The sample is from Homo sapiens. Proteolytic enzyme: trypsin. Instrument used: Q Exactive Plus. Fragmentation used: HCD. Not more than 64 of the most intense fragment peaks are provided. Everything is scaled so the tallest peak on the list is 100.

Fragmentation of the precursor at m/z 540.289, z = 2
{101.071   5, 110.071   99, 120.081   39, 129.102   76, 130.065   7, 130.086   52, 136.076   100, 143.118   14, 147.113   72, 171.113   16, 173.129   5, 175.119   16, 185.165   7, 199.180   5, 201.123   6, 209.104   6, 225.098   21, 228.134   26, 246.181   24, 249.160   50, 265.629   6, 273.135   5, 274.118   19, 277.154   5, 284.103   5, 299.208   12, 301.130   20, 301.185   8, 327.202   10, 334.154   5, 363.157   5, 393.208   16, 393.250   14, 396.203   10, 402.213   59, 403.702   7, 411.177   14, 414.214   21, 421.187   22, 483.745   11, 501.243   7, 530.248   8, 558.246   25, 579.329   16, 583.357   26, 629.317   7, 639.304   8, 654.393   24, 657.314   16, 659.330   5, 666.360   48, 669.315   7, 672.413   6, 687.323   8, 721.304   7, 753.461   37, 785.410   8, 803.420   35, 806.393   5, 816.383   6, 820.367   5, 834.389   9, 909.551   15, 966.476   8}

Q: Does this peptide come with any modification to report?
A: None to report.

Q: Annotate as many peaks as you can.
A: 110.071 -> Imm-H, 120.081 -> Imm-F, 129.102 -> y1-H2O, 130.086 -> y1-NH3, 136.076 -> Imm-Y, 147.113 -> y1, 225.098 -> int(HS), 246.181 -> y2, 249.160 -> a2, 273.135 -> int(YH-CO), 274.118 -> int(SW), 277.154 -> b2, 301.130 -> int(YH), 334.154 -> int(WF), 393.208 -> y6-H2O++, 393.250 -> y3, 396.203 -> b3-H2O, 402.213 -> y6++, 411.177 -> int(HSW), 414.214 -> b3, 421.187 -> int(SWF), 483.745 -> y7++, 501.243 -> b4, 558.246 -> int(HSWF), 579.329 -> y4, 659.330 -> a5, 666.360 -> y5, 669.315 -> b5-H2O, 687.323 -> b5, 785.410 -> y6-H2O, 803.420 -> y6, 806.393 -> a6, 816.383 -> b6-H2O, 834.389 -> b6, 966.476 -> y7

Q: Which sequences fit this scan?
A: LYHSWFVK (very high, 99%)
Another precursor seems to contribute: VAGVVAPTLPR [z=2] - 171.113 -> b2, 175.119 -> y1, 228.134 -> b3, 327.202 -> b4, 583.357 -> y5, 654.393 -> y6, 753.461 -> y7, 909.551 -> y9